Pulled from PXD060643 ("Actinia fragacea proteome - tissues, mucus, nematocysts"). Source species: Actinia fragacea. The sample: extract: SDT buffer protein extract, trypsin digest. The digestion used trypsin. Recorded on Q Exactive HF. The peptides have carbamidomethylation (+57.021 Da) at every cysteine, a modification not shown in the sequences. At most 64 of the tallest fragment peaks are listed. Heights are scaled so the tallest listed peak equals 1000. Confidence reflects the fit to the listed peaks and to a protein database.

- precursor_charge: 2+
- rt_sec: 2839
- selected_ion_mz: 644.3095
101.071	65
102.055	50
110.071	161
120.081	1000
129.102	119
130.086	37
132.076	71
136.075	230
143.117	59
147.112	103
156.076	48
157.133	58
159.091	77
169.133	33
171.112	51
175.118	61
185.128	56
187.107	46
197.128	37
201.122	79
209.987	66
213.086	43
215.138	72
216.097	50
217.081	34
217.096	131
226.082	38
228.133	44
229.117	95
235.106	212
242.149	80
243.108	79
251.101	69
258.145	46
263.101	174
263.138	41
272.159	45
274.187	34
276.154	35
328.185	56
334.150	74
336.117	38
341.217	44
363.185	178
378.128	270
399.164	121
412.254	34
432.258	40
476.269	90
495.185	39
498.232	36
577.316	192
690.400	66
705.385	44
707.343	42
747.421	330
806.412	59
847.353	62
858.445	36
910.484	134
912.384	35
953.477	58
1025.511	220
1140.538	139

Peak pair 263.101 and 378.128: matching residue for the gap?
A gap of 115.027 fits aspartate (D), residue mass 115.027.

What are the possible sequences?
- FDDYGITLSEK | almost certain

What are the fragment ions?
102.055 -> imm(E) | 120.081 -> imm(F) | 129.102 -> y1-H2O | 130.086 -> y1-NH3 | 136.075 -> imm(Y) | 143.117 -> GI-CO internal | 147.112 -> y1 | 171.112 -> GI internal | 197.128 -> IT-H2O internal | 201.122 -> LS internal | 215.138 -> IT internal | 217.081 -> SE internal | 235.106 -> a2 | 258.145 -> y2-H2O | 263.101 -> b2 | 272.159 -> GIT internal | 276.154 -> y2 | 336.117 -> DYG internal | 363.185 -> y3 | 378.128 -> b3 | 476.269 -> y4 | 577.316 -> y5 | 690.400 -> y6 | 747.421 -> y7 | 910.484 -> y8 | 1025.511 -> y9 | 1140.538 -> y10

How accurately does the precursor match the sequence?
The m/z calculates to 644.3088, so the error is +1.1 ppm.